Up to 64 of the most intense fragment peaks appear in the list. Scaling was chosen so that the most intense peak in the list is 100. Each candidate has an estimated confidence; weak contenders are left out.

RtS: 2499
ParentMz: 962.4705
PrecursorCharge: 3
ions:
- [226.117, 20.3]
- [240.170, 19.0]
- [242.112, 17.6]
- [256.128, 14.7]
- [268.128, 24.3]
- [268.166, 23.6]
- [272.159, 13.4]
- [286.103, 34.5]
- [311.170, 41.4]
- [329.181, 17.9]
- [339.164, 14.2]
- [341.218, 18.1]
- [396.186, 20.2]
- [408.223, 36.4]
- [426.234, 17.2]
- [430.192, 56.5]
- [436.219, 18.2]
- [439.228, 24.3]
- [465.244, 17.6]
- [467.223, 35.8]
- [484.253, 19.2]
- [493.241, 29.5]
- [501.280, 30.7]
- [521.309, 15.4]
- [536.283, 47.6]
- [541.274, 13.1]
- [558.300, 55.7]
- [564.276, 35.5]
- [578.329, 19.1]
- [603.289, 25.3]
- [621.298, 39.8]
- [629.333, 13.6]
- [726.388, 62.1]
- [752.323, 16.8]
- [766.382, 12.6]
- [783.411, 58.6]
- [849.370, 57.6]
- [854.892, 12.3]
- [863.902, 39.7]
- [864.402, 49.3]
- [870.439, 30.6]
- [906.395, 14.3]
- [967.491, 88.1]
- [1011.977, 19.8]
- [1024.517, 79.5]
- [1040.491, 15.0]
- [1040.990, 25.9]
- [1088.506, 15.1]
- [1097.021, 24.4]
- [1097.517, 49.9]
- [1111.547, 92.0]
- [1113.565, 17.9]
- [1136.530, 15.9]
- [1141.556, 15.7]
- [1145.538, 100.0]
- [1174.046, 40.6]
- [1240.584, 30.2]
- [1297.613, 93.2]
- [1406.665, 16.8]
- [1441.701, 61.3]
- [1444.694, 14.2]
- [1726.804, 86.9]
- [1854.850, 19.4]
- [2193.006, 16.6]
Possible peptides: unknown

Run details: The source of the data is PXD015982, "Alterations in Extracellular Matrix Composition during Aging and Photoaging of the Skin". Material from Homo sapiens was analysed. Experimental condition: material: skin, inner arm (sun-protected); extract: insoluble ECM fraction (CNBr digest). The protein sample was treated with trypsin for digestion. Instrument of acquisition: LTQ Orbitrap Velos.